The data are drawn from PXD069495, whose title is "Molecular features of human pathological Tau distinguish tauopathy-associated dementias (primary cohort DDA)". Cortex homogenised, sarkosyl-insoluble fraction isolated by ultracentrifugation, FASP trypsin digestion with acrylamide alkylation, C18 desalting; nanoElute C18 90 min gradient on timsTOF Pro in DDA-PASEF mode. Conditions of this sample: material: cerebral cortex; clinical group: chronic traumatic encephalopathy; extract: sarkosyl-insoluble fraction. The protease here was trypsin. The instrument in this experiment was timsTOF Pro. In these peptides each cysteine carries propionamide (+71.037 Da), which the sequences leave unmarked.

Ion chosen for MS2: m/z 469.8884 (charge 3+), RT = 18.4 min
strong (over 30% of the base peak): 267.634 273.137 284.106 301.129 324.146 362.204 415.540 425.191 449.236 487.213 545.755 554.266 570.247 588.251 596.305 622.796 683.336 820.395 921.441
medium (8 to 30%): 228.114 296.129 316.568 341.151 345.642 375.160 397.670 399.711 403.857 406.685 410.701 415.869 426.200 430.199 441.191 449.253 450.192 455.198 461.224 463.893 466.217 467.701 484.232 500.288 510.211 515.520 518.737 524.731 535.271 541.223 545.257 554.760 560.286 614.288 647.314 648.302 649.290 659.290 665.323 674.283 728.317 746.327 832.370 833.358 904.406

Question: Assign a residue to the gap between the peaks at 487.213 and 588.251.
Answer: The difference is 101.038, which corresponds to threonine (T), residue mass 101.048.

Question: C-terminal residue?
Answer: K (lysine).

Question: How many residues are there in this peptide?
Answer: 11 residues in total.

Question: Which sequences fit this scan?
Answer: YHWTHSFSSQK
Confidence: near certain, 99%
Also possible: nothing close

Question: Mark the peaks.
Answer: 273.137 = a2+, 301.129 = b2+, 324.146 = internal HW, 362.204 = y3+, 397.670 = b6-H2O++, 410.701 = y7++, 425.191 = internal HWT, 449.236 = y4+, 461.224 = y8++, 487.213 = b3+, 545.257 = y9-H2O++, 545.755 = y9-NH3++, 554.266 = y9++, 570.247 = b4-H2O+, 588.251 = b4+, 596.305 = y5+, 614.288 = y10-NH3++, 622.796 = y10++, 665.323 = y6-H2O+, 683.336 = y6+, 820.395 = y7+, 904.406 = y8-NH3+, 921.441 = y8+